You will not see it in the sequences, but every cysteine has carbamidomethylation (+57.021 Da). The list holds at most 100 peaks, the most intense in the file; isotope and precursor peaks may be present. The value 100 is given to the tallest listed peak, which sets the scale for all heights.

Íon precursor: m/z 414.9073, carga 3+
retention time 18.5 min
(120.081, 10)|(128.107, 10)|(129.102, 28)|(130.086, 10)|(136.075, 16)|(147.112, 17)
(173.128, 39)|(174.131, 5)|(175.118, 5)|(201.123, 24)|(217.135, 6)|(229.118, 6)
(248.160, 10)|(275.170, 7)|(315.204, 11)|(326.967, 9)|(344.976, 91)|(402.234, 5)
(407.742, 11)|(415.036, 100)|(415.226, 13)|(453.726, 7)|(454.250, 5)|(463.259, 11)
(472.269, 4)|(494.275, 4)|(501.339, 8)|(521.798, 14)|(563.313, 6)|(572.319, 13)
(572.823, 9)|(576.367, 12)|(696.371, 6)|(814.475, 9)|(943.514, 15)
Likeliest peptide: VTVETHTKVTK
Est. probability: 99%
Modifications: none; Formula: C54H95N15O18; Theoretical neutral mass: 1241.6980 Da; Explained intensity: 43%; Cleavages seen: 7 of 10; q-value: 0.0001; From protein: Titin (Ttn, A2ASS6); Position in protein: 31574-31584; Organism: Mus musculus; Measured neutral mass: 1241.700 Da; Stretches of unproven order: T5-H6, T7-V9
Matched peaks: 129.102 y1-H2O; 130.086 y1-NH3; 147.112 y1; 173.128 a2; 174.131 a2 isotope; 201.123 b2; 229.118 internal VE; 248.160 y2; 407.742 y7 2+; 463.259 y8-H2O 2+; 521.798 y9 2+; 563.313 y10-H2O 2+; 572.319 y10 2+; 572.823 y10 2+ isotope; 576.367 y5; 814.475 y7; 943.514 y8

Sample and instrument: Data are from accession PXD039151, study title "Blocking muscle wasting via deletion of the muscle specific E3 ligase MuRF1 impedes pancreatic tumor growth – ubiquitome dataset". The sample was sourced from Mus musculus. Experimental condition: material: tibialis anterior muscle (pooled); extract: diGly (K-ε-GG) ubiquitin remnant peptide enrichment. The protein sample was treated with trypsin for digestion. Acquisition details: instrument Orbitrap Fusion Lumos, fragmentation HCD.